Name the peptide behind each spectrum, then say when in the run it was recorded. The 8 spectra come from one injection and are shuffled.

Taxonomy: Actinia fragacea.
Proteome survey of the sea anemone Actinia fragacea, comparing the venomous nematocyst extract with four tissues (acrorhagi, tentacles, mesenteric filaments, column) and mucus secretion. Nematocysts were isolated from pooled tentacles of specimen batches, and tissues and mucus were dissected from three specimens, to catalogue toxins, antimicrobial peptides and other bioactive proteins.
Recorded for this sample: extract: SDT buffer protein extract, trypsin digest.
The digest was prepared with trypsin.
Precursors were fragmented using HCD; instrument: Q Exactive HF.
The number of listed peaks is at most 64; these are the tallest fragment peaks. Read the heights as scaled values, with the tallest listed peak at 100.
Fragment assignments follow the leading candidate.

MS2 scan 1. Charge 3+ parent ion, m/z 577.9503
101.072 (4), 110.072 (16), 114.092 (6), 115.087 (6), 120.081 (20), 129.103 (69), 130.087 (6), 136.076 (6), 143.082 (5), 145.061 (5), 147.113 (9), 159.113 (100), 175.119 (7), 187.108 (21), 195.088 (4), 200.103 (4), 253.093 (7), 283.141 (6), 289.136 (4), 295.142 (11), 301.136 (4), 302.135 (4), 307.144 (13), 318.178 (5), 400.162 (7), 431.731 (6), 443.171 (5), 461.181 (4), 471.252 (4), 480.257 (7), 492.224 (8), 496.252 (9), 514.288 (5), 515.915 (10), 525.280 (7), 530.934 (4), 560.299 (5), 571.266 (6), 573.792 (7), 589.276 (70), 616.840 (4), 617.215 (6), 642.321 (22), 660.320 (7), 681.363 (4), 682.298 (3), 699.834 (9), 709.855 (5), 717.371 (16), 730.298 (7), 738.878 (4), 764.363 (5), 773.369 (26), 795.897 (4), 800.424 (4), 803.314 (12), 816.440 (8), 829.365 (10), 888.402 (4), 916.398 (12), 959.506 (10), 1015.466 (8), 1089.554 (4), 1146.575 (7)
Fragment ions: y1 147.113; y2 307.144; y4 492.224; y5 589.276; y5^2 295.142; y6 717.371; y7 816.440; y9 1089.554; y10 1146.575; y10^2 573.792; y11^2 642.321; y12^2 699.834; y13^2 773.369; y13^3 515.915; b2 187.108; b7 803.314; b8 916.398; b9 1015.466; y1-H2O 129.103; y1-NH3 130.087; y13-H2O^2 764.363; a2 159.113; a8 888.402; internal HG 195.088; internal DH 253.093; internal PGQ 283.141; internal FDH 400.162; internal PGQC[+57.0215] 443.171; Q immonium 101.072; H immonium 110.072; F immonium 120.081
Sequence: SVFDHGC[+57.0215]IVKPGQC[+57.0215]K (99%)
Retention time: 23.6 min

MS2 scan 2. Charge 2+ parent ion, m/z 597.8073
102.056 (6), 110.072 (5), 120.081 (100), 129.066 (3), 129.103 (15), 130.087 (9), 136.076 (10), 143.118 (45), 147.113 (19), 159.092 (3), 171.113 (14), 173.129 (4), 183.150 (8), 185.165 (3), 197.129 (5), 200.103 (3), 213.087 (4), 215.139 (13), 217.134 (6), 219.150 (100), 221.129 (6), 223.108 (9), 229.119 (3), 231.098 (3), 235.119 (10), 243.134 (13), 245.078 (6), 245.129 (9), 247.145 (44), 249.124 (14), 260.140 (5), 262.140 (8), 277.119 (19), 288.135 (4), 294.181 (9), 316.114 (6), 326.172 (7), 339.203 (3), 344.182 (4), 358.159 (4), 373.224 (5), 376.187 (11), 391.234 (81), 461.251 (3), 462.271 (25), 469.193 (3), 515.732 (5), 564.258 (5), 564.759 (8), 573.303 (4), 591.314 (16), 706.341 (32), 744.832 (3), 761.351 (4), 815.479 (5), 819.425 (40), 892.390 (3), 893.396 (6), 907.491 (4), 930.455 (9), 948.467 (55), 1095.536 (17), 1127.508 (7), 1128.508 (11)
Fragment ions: y1 147.113; y2 294.181; y3 391.234; y4 462.271; y5 591.314; y6 706.341; y7 819.425; y8 948.467; y9 1095.536; b2 247.145; b3 376.187; y1-H2O 129.103; y1-NH3 130.087; y3-H2O 373.224; y5-H2O 573.303; y8-H2O 930.455; a2 219.150; internal EI-CO 215.139; internal PF-CO 217.134; internal ID 229.119; internal EI 243.134; internal DE 245.078; internal PF 245.129; internal FE-CO 249.124; internal FE 277.119; internal DEA 316.114; internal EID 358.159; E immonium 102.056; F immonium 120.081
Sequence: VFEIDEAPFK (99%)
Retention time: 55.7 min

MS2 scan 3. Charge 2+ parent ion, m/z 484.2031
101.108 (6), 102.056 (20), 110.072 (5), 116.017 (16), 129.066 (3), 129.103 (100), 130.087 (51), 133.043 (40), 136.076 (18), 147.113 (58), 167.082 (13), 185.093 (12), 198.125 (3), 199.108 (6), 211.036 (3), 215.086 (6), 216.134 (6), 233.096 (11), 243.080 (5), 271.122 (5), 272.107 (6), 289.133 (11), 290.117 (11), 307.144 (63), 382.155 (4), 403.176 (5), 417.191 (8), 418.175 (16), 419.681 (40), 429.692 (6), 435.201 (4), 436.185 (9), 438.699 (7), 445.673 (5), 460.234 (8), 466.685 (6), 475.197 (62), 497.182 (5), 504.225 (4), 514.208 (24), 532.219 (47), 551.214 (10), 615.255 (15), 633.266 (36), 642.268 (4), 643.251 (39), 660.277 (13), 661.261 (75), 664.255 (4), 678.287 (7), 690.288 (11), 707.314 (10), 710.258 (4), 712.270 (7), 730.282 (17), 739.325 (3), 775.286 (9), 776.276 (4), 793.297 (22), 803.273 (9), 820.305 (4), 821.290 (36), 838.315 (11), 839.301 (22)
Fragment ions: y1 147.113; y2 307.144; y3 436.185; y4 551.214; y5 707.314; y6^2 419.681; b3 417.191; b4 532.219; b5 661.261; b6 821.290; y1-H2O 129.103; y1-NH3 130.087; y2-H2O 289.133; y2-NH3 290.117; y3-H2O 418.175; y5-NH3 690.288; b2-H2O 243.080; b4-H2O 514.208; b5-H2O 643.251; a1 102.056; a2 233.096; a4 504.225; a5 633.266; a6 793.297; prec-H2O^2 475.197; internal MRD 403.176; K immonium 101.108; C(cam) immonium 133.043
Sequence: EMRDEC[+57.0215]K (99%)
Retention time: 9.8 min

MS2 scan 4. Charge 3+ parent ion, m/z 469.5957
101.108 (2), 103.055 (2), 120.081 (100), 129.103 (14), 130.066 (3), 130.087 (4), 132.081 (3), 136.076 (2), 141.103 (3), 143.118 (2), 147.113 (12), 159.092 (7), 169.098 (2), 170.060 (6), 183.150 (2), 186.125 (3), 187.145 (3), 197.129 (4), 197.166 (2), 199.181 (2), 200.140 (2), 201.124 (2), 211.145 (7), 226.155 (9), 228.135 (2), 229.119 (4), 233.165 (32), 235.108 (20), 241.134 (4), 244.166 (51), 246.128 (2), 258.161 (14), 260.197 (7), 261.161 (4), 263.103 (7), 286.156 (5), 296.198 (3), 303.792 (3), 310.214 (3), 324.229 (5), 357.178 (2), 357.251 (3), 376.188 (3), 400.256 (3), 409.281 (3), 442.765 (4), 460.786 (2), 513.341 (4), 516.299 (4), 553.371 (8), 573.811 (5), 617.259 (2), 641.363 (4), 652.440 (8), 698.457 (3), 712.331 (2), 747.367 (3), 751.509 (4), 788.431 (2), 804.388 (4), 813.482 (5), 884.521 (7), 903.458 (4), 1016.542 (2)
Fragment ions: y1 147.113; y2 244.166; y4 400.256; y5 513.341; y6 698.457; y7 813.482; y8 884.521; y8^2 442.765; y9^2 516.299; y10^2 573.811; b2 261.161; b3 376.188; y1-H2O 129.103; y1-NH3 130.087; y2-H2O 226.155; a2 233.165; internal VP 197.129; internal LD-CO 201.124; internal LD 229.119; internal DF-CO 235.108; internal DF 263.103; K immonium 101.108; F immonium 120.081
Sequence: FLDFADK[+57.0215]LGVPK (90%)
Retention time: 56.5 min

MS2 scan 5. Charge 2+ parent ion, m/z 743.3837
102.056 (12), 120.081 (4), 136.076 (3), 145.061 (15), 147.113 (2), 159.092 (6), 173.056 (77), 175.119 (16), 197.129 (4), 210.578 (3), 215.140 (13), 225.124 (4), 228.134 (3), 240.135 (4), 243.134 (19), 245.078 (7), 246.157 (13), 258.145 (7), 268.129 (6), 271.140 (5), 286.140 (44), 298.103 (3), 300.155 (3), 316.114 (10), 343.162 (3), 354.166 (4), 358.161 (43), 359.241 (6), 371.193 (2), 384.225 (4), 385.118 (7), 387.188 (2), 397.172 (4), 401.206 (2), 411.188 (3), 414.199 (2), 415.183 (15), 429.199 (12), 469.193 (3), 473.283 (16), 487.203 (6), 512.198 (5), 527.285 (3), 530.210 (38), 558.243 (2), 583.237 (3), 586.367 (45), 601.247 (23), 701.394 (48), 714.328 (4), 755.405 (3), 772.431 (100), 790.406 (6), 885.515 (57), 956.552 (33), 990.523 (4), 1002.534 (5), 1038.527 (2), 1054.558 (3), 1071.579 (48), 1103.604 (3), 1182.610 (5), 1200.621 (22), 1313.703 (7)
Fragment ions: y1 175.119; y2 246.157; y3 359.241; y4 473.283; y5 586.367; y6 701.394; y7 772.431; y8 885.515; y9 956.552; y10 1071.579; y11 1200.621; y12 1313.703; b1 173.056; b2 286.140; b3 415.183; b4 530.210; b5 601.247; b6 714.328; y7-NH3 755.405; y10-NH3 1054.558; y10-H2O^2 527.285; y11-H2O 1182.610; b2-H2O 268.129; b3-H2O 397.172; b4-H2O 512.198; b5-H2O 583.237; a1 145.061; a2 258.145; a3 387.188; internal LE-CO 215.140; internal LE-H2O 225.124; internal LN 228.134; internal LE 243.134; internal ED 245.078; internal EDA-H2O 298.103; internal DAL 300.155; internal EDA 316.114; internal DLN 343.162; internal LED 358.161; internal DALA 371.193; internal ADLN 414.199; internal LEDA 429.199; E immonium 102.056
Sequence: [+43.0058]-ELEDALADLNIAR (90%)
Retention time: 76.8 min

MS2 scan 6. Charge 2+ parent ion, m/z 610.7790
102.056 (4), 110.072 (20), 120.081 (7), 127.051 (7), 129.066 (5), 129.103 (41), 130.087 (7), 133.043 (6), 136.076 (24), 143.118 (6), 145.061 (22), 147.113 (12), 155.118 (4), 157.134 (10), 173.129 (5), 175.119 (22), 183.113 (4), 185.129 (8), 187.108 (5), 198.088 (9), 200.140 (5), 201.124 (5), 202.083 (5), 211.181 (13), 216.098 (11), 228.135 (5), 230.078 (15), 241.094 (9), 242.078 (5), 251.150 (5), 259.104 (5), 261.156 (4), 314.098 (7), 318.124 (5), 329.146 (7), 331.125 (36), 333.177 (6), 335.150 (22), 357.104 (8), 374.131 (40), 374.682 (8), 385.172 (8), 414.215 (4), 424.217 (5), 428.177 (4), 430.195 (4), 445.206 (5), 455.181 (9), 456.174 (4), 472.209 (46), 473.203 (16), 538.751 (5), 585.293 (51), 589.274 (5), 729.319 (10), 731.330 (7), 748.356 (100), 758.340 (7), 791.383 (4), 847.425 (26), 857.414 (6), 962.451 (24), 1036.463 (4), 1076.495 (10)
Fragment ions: y1 175.119; y2 335.150; y3 472.209; y4 585.293; y5 748.356; y5^2 374.682; y6 847.425; y6^2 424.217; y7 962.451; y8 1076.495; y8^2 538.751; b1 145.061; b2 259.104; b3 374.131; b4 473.203; y2-NH3 318.124; b2-H2O 241.094; b2-NH3 242.078; b3-NH3 357.104; b4-NH3 456.174; b6-H2O 731.330; a4 445.206; internal ND-CO 202.083; internal ND 230.078; internal LH 251.150; internal NDV 329.146; internal YLH 414.215; H immonium 110.072; C(cam) immonium 133.043; Y immonium 136.076
Sequence: [+43.0058]-TNDVYLHC[+57.0215]R (90%)
Retention time: 25.7 min

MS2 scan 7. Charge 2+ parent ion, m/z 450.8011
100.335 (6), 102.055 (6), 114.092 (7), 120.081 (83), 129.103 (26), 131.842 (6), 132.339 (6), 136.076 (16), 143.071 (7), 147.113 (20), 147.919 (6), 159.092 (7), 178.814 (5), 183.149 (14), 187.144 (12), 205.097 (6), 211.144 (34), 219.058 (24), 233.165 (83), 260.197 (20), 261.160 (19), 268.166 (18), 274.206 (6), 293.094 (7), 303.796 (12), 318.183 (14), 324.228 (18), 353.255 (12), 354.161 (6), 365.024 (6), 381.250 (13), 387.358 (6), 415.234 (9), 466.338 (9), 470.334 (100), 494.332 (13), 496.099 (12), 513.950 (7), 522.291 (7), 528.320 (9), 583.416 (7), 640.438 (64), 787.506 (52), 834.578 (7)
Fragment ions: y1 147.113; y2 260.197; y4 470.334; y5 583.416; y6 640.438; y7 787.506; b2 261.160; b3 318.183; b5 528.320; y1-H2O 129.103; a2 233.165; internal LP-CO 183.149; internal FG 205.097; internal LP 211.144; internal GLP 268.166; internal LPL 324.228; internal GLPL 381.250; internal FGLP 415.234; F immonium 120.081
Sequence: IFGLPLLK (99%)
Retention time: 71.3 min

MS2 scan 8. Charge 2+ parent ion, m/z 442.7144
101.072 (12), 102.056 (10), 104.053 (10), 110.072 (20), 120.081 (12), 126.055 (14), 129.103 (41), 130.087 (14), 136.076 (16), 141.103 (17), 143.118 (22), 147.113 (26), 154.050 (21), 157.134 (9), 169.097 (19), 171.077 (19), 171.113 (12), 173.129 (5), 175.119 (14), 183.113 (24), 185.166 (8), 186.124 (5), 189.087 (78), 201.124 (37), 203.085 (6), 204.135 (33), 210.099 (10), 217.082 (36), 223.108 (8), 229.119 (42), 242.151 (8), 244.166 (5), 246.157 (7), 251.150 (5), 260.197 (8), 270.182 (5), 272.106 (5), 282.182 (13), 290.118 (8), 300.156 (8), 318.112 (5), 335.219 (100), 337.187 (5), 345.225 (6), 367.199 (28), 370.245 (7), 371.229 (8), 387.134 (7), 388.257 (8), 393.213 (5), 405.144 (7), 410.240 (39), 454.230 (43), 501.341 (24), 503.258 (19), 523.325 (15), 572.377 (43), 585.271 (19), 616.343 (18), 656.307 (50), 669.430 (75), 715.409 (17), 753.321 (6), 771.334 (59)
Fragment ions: y1 147.113; y2 204.135; y3 367.199; y4 454.230; y5 585.271; y6 656.307; y7 771.334; b2 229.119; b3 300.156; y1-H2O 129.103; y1-NH3 130.087; y2-H2O 186.124; y7-H2O 753.321; a2 201.124; internal AMS-H2O 272.106; internal AMS 290.118; internal DAM 318.112; internal DAMS 405.144; M immonium 104.053; Y immonium 136.076
Sequence: LDAMSYGK (99%)
Retention time: 23.3 min